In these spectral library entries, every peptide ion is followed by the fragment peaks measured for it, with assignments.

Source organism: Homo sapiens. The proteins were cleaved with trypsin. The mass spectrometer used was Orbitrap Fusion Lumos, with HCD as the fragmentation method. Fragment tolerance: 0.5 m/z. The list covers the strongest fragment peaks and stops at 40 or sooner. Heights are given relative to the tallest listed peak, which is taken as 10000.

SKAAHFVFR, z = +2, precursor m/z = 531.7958
• 877.39:1351
• 876.39:1093
• 849.49:1275
• 848.44:6398 y7 13C
• 847.48:10000 y7
• 777.38:3332
• 776.39:4974 y6
• 763.25:1309
• 706.41:2295 y5 13C
• 705.38:5196 y5
• 583.01:1277
• 569.22:1504 y4 13C
• 568.30:4447 y4
• 525.85:945
• 523.36:2229
• 522.52:1474
• 514.95:1102
• 514.13:2450
• 495.29:1657 b5
• 489.77:1711
• 488.57:2868 y8 2+
• 487.48:986
• 467.34:1242
• 425.08:1829
• 424.37:4460 y7 2+
• 421.24:1107 y3
• 403.18:1156 y3-H2O
• 400.76:1073
• 388.78:1757 y6 2+
• 358.25:949 b4
• 353.44:2975 y5 2+
• 322.14:1211 y2
• 299.24:1286
• 287.19:1892 b3
• 269.11:1333 b3-H2O
• 228.22:1077
• 216.13:2326 b2
• 187.14:1274
• 175.09:1768 y1
• 129.08:6594
Certainty: 0.99

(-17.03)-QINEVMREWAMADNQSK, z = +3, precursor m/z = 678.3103
• 1241.63:2978 b10 13C
• 1240.55:4692 b10
• 1111.51:3398
• 983.47:4944 b8
• 865.41:3776
• 864.36:4421 y8
• 846.44:2802 y8-H2O
• 822.57:3485
• 821.70:3552
• 808.48:3453
• 794.48:3793 y7 13C
• 793.32:7960 y7
• 783.64:6387 y13 2+
• 773.44:3049
• 764.44:2934
• 734.97:3954
• 733.93:8665 y12 2+
• 672.67:5475 precursor-H2O 3+
• 669.54:2969
• 668.52:4744 y11 2+
• 662.39:7111 y6
• 661.36:6888
• 660.21:4496
• 634.52:2880
• 625.33:3023
• 607.32:2967
• 597.22:3264
• 591.33:4347 y5
• 590.34:3368
• 589.29:4110
• 579.32:3687
• 571.25:3390
• 561.22:4451
• 468.28:4143 b4
• 244.18:3103
• 219.24:2915
• 159.14:4036 imm(W)
• 130.15:3987
• 129.19:10000 y1-H2O
• 120.13:9822
Certainty: 0.99

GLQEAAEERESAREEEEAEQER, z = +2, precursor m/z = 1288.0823
• 1290.41:439
• 1280.27:8895
• 1279.42:10000 precursor-H2O 2+
• 1271.73:986
• 1270.81:2123
• 1269.72:506
• 1268.25:839
• 1267.36:3036
• 1266.33:944
• 1265.57:684
• 1259.26:1514
• 1258.33:3873
• 1257.14:437
• 1249.36:538
• 1224.85:531
• 1223.92:1889
• 1211.05:1312
• 1210.31:5512
• 1202.15:1346
• 1201.28:5015 b21 2+
• 1192.80:497
• 1187.29:576
• 1113.67:423 b10
• 1080.52:387
• 1075.53:404
• 1074.67:1409 y18 2+
• 984.56:412 b9
• 939.16:1255 y15 2+
• 874.67:1058 y14 2+
• 866.52:657
• 865.65:698
• 844.44:687
• 843.50:1633
• 842.57:2385
• 632.28:523 y5
• 432.16:514 y3
• 366.16:428
• 204.09:934
• 175.14:414 y1
• 138.05:584
Certainty: 0.99